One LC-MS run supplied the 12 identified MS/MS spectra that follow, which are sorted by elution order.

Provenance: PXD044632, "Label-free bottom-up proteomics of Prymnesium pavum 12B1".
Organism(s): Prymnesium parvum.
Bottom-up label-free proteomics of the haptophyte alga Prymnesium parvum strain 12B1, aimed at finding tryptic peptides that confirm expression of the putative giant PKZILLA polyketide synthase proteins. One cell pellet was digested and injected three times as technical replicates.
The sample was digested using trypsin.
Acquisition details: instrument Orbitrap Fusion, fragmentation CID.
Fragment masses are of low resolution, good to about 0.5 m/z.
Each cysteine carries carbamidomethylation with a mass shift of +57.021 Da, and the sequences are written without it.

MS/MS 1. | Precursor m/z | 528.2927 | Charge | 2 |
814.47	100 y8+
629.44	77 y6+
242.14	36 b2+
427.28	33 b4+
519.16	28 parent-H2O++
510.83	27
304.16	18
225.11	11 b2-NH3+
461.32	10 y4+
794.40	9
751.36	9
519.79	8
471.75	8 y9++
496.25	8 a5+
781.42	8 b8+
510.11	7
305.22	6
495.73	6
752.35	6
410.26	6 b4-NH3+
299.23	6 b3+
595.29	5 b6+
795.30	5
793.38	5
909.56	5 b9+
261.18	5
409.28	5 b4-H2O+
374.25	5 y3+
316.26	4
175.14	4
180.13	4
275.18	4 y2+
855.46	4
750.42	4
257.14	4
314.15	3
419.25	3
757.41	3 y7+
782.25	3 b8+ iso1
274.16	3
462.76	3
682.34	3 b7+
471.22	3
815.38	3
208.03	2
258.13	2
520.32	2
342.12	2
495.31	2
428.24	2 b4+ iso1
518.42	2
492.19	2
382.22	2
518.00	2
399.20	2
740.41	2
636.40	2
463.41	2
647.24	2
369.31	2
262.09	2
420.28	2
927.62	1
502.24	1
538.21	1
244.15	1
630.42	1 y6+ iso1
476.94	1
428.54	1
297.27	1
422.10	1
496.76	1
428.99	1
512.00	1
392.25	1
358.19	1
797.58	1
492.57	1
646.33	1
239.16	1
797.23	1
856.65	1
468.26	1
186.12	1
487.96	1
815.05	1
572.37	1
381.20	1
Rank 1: LQGQPASVQK [almost certain, 99%]
Elemental formula: C45H78N14O15
Backbone bonds with an ion: 8 of 9

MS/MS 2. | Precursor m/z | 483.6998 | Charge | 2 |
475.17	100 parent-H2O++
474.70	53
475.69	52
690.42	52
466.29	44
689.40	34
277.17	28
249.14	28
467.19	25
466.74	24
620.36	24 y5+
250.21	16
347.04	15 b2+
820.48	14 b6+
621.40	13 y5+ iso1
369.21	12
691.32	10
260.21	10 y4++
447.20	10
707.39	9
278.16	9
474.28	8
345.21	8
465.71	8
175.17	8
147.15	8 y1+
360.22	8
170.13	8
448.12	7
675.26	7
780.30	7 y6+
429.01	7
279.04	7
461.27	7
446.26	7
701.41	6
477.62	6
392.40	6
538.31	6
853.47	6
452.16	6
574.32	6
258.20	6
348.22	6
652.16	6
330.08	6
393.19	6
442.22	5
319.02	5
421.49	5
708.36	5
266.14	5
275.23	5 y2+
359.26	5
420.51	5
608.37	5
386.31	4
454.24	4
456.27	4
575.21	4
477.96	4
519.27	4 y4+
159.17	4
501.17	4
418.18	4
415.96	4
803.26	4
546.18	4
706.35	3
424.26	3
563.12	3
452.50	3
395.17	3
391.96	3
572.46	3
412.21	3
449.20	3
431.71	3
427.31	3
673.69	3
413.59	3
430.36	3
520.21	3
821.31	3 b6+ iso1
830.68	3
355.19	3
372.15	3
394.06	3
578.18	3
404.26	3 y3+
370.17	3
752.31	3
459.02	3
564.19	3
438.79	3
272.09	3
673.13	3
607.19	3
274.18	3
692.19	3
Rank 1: WCTDEQK [almost certain, 99%]
Elemental formula: C40H59N11O15S
Backbone bonds with an ion: 6 of 6

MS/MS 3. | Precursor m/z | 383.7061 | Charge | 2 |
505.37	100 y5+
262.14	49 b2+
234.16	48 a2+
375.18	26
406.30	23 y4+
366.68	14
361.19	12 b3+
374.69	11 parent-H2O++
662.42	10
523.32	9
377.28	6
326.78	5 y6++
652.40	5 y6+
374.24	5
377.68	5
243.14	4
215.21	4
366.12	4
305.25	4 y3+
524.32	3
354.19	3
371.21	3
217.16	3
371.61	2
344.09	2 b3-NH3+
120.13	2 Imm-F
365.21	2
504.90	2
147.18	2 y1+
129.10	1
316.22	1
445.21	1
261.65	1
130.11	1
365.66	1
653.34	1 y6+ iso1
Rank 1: NFVTSAK [almost certain, 99%]
Elemental formula: C34H55N9O11
Backbone bonds with an ion: 5 of 6

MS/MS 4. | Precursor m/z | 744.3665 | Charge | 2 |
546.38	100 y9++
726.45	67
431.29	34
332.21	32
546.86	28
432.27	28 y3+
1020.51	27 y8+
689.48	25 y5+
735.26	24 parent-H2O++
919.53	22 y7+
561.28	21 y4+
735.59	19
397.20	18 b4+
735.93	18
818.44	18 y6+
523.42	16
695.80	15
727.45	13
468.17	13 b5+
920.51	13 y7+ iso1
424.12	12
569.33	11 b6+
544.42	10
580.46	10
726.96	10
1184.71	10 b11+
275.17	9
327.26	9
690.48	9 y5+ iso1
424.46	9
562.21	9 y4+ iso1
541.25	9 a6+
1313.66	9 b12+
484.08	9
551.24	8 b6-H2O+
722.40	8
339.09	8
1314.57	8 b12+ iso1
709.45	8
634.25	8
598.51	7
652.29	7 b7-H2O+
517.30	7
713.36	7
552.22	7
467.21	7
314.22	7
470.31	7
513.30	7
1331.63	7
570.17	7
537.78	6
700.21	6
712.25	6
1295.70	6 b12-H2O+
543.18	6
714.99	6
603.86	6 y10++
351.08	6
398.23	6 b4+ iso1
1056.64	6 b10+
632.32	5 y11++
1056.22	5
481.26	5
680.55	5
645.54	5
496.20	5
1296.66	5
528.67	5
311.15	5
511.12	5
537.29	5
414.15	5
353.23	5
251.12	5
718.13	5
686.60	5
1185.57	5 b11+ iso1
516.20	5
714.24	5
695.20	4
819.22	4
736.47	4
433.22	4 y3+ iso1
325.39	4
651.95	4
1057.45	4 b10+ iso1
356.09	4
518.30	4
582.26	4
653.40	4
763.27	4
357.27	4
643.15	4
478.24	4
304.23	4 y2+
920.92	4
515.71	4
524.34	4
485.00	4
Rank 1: (pyro)-QIGDATTEKEKER [almost certain, 99%]
Elemental formula: C61H102N18O25
Backbone bonds with an ion: 11 of 12

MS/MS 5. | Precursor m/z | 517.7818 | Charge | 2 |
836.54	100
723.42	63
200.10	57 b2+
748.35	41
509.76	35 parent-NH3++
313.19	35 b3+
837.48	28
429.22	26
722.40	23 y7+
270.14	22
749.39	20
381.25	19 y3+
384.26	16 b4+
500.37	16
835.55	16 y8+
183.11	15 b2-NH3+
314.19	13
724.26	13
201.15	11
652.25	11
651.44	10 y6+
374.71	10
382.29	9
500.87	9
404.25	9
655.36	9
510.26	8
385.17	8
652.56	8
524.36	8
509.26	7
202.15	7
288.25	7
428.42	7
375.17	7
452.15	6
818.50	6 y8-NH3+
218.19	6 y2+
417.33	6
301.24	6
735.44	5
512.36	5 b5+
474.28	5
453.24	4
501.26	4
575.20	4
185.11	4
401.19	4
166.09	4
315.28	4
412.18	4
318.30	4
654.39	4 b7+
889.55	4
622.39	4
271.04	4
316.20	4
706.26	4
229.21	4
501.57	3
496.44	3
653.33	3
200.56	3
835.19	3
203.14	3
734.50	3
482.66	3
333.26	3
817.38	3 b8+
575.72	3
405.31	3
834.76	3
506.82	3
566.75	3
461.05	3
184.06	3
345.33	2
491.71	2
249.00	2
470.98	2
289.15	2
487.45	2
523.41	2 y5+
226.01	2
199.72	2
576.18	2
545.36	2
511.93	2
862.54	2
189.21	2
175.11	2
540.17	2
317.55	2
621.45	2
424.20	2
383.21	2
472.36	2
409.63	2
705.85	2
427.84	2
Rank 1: AQLAQAAYAK [almost certain, 99%]
Elemental formula: C46H75N13O14
Backbone bonds with an ion: 6 of 9

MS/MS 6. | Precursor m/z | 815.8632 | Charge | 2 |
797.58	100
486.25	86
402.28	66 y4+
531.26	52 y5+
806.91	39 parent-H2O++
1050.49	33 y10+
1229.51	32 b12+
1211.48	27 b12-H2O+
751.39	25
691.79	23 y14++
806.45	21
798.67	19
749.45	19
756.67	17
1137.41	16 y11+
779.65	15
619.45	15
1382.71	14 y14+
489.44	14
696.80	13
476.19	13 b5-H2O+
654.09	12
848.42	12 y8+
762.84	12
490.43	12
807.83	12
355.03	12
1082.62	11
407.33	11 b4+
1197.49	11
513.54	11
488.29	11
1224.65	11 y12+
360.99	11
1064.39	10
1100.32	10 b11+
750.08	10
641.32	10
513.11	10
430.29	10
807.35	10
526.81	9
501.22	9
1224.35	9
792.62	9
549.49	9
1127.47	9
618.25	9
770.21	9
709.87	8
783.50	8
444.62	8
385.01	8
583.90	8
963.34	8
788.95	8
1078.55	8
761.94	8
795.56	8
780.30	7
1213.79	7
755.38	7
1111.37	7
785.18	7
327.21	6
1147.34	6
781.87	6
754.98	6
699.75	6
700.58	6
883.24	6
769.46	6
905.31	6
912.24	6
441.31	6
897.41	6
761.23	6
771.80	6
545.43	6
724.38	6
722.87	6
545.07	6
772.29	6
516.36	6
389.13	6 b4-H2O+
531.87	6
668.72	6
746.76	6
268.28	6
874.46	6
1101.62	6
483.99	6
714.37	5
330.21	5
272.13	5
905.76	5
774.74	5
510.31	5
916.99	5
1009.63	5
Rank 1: FTGTSSSDM(ox)GIEPSAK [almost certain, 99%]
Elemental formula: C67H107N17O28S
Backbone bonds with an ion: 7 of 15

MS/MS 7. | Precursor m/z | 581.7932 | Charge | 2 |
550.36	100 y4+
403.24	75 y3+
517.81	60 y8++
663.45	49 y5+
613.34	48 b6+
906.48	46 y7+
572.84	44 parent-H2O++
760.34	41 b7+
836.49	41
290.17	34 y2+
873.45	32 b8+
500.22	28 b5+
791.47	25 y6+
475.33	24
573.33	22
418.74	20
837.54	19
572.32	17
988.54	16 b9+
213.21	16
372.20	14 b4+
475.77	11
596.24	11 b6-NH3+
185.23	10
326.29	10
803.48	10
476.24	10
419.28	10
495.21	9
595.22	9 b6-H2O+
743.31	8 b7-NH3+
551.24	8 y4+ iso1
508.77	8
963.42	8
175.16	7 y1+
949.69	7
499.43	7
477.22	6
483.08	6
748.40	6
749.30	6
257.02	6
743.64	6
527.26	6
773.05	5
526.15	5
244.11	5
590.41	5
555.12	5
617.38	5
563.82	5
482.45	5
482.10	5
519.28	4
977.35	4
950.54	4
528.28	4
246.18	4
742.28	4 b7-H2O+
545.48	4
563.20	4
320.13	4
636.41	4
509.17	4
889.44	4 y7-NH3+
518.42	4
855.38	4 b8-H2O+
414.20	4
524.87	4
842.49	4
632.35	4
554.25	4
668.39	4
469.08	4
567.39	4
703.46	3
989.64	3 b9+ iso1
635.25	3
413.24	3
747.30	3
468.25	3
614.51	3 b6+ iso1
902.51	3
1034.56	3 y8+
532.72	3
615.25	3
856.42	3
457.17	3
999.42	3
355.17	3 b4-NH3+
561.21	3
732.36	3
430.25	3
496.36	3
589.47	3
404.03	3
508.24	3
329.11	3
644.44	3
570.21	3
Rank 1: GAQDQLFLDR [almost certain, 99%]
Elemental formula: C50H79N15O17
Backbone bonds with an ion: 8 of 9

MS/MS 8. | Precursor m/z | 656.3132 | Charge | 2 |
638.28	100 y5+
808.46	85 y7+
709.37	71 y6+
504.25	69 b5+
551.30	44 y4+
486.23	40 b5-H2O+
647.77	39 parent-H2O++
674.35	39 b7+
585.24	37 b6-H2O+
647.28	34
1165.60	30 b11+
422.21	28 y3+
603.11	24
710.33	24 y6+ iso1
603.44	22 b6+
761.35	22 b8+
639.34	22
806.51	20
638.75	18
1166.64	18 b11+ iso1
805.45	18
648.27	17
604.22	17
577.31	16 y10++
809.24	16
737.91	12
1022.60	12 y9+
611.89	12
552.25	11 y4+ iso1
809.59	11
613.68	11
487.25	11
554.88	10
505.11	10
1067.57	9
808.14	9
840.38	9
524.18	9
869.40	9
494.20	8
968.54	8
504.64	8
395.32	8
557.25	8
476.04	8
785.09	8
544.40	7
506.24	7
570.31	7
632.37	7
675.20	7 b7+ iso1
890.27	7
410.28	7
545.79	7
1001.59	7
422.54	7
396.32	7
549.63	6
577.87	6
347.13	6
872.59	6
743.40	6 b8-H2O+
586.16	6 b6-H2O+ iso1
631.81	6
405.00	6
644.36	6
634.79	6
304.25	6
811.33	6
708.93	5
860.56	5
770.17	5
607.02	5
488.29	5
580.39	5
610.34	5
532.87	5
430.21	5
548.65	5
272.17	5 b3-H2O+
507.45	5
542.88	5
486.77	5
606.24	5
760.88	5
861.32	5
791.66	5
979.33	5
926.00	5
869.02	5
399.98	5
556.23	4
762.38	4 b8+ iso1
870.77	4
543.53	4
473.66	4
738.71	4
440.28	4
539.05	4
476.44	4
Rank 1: GTMDVVASEFQK [almost certain, 99%]
Elemental formula: C56H90N14O20S
Backbone bonds with an ion: 8 of 11

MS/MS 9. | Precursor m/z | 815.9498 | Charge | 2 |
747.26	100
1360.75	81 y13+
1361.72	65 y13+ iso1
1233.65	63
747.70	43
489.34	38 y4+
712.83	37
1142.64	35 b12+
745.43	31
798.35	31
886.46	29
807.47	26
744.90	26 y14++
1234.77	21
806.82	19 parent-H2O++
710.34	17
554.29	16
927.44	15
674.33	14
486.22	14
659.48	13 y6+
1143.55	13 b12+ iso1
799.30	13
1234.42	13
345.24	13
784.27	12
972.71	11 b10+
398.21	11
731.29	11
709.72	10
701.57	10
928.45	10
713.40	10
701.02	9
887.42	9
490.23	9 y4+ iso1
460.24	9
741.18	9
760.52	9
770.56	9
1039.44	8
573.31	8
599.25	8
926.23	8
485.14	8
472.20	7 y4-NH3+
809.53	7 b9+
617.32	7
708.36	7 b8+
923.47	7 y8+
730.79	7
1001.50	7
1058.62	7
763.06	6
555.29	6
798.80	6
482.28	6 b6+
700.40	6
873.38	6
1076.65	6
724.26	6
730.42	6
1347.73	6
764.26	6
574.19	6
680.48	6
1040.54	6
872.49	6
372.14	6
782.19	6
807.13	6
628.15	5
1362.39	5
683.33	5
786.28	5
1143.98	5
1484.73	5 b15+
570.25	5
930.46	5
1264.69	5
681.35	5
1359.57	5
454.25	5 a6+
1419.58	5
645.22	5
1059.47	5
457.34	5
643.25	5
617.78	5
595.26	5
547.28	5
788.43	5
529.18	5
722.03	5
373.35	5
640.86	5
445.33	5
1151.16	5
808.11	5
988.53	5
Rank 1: AAKPGGLLTYGIPNMK [almost certain, 99%]
Elemental formula: C74H123N19O20S
Backbone bonds with an ion: 8 of 15

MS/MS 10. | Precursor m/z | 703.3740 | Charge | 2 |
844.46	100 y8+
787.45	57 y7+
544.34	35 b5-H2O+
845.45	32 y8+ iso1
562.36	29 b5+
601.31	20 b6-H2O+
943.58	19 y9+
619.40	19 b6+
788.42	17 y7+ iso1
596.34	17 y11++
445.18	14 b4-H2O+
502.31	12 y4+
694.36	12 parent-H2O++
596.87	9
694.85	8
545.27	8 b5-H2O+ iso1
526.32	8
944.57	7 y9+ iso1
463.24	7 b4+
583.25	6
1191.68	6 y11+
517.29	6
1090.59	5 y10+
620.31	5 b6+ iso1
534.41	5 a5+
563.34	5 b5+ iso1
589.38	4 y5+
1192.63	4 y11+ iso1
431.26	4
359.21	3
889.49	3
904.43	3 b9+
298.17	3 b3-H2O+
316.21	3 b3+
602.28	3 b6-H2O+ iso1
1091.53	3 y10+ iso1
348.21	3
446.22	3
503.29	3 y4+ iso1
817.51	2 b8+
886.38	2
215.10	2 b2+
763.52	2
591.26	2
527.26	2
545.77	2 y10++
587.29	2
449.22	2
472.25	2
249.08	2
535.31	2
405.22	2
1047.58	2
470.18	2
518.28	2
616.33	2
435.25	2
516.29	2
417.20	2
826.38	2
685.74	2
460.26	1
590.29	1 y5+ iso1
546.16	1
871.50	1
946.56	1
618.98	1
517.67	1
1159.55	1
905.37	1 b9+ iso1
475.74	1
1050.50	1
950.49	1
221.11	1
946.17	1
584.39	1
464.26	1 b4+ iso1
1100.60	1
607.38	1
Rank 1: TITFVGPTSPVMR [almost certain, 99%]
Elemental formula: C63H104N16O18S
Backbone bonds with an ion: 7 of 12

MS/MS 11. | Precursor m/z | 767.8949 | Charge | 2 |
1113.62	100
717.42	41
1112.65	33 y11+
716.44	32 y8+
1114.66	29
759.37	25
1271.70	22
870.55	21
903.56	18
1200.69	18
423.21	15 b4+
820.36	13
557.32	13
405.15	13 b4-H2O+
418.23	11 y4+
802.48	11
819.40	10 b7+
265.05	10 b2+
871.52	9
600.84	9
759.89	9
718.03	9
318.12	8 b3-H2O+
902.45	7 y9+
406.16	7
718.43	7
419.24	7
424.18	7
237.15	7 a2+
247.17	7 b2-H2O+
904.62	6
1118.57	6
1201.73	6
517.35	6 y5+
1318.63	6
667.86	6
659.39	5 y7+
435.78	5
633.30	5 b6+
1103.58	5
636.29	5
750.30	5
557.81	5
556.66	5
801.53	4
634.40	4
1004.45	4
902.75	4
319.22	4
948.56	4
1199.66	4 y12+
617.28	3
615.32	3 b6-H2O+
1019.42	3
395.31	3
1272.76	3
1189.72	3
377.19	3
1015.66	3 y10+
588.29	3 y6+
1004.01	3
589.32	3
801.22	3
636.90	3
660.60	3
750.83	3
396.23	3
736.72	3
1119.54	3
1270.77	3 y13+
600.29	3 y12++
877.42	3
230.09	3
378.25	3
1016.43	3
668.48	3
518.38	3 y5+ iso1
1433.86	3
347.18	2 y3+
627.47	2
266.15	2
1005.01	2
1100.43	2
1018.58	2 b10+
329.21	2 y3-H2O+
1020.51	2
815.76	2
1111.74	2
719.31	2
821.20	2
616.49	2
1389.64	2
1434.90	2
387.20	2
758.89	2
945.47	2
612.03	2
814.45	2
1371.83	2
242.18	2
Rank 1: YTASPLWGAAVAEAK [almost certain, 99%]
Elemental formula: C71H107N17O21
Backbone bonds with an ion: 11 of 14

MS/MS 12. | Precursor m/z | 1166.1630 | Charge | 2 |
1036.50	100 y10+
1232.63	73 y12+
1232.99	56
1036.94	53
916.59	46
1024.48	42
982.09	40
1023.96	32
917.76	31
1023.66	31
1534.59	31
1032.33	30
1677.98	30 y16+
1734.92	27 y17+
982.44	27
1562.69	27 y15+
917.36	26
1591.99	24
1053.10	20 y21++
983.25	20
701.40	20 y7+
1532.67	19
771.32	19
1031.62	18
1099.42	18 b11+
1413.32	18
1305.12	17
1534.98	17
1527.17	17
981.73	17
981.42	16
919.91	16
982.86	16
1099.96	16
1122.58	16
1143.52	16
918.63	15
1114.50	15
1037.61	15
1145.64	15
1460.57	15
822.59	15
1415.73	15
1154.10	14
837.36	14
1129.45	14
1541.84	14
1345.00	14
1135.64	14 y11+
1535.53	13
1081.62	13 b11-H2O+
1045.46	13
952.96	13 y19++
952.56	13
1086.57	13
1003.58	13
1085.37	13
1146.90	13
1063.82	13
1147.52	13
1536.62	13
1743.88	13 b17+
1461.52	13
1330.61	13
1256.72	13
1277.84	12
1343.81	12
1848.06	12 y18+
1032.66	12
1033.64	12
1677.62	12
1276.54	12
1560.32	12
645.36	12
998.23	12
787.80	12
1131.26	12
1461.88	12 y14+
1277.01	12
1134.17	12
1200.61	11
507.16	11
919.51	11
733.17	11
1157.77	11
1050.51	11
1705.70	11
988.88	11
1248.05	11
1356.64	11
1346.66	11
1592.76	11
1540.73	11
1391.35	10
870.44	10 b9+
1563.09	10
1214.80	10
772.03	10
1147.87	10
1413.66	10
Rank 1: IISLGIGDTTQPVPTHILSGLAK [almost certain, 99%]
Elemental formula: C105H179N27O32
Backbone bonds with an ion: 12 of 22